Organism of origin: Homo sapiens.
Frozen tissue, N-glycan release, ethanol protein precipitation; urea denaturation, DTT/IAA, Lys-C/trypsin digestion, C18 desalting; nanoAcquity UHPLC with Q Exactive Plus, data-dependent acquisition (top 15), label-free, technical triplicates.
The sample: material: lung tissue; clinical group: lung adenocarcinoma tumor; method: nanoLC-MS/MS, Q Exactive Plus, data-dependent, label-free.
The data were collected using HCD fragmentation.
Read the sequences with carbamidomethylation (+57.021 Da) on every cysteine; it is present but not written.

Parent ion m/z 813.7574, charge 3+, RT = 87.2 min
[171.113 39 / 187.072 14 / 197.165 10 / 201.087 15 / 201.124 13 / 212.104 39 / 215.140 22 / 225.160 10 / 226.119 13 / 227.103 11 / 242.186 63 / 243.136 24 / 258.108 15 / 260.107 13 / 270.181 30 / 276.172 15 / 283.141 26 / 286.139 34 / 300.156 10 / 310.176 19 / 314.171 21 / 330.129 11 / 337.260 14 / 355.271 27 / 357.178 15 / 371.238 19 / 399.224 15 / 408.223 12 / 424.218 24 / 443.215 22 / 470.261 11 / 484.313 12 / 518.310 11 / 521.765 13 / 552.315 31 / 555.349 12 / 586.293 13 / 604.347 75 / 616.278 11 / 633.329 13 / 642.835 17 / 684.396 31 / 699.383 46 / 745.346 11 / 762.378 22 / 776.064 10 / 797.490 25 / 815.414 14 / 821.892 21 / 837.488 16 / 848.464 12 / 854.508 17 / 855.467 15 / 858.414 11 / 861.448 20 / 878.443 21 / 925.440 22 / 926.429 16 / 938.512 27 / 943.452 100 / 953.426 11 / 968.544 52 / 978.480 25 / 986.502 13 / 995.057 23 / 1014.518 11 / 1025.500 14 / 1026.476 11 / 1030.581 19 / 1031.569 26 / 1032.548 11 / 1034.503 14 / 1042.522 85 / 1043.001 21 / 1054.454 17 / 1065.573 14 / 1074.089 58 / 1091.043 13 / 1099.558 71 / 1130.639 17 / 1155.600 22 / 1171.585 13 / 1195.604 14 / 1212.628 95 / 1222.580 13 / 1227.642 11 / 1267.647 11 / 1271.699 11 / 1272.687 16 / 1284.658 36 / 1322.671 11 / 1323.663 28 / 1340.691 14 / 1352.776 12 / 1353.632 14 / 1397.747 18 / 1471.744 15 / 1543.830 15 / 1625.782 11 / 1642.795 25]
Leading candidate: LKLEAELGNMQGLVEDFKNKY
Estimated confidence: 0.99
Other contenders: n/a
Modified residues: none
Bonds covered: 18 of 20
Source protein: Keratin, type II cytoskeletal 8 (KRT8, P05787)
Position in protein: 159-179
Neutral mass: 2438.250 Da
Order not shown by the fragments: E15-D16, K20-Y21
Annotation: 310.176 (y2) | 424.218 (y3) | 552.315 (y4) | 699.383 (y5) | 943.452 (y7) | 1042.522 (y8) | 521.765 (y8++) | 1155.600 (y9) | 1212.628 (y10) | 1340.691 (y11) | 1642.795 (y14) | 821.892 (y14++) | 878.443 (y15++) | 978.480 (y17++) | 1043.001 (y18++) | 776.064 (y20+++) | 242.186 (b2) | 355.271 (b3) | 484.313 (b4) | 555.349 (b5) | 684.396 (b6) | 854.508 (b8) | 968.544 (b9) | 1227.642 (b11) | 1284.658 (b12) | 642.835 (b12++) | 1397.747 (b13) | 925.440 (y7-H2O) | 926.429 (y7-NH3) | 1025.500 (y8-NH3) | 1195.604 (y10-NH3) | 1322.671 (y11-H2O) | 1323.663 (y11-NH3) | 1091.043 (y19-NH3++) | 225.160 (b2-NH3) | 337.260 (b3-H2O) | 1267.647 (b12-NH3) | 171.113 (internal LG) | 201.087 (internal EA) | 215.140 (internal LE-CO) | 243.136 (internal LE) | 260.107 (internal MQ) | 270.181 (internal GLV) | 276.172 (internal FK) | 300.156 (internal ELG) | 314.171 (internal LEA) | 330.129 (internal EAE) | 371.238 (internal KNK) | 399.224 (internal GLVE) | 443.215 (internal LEAE) | 518.310 (internal FKNK)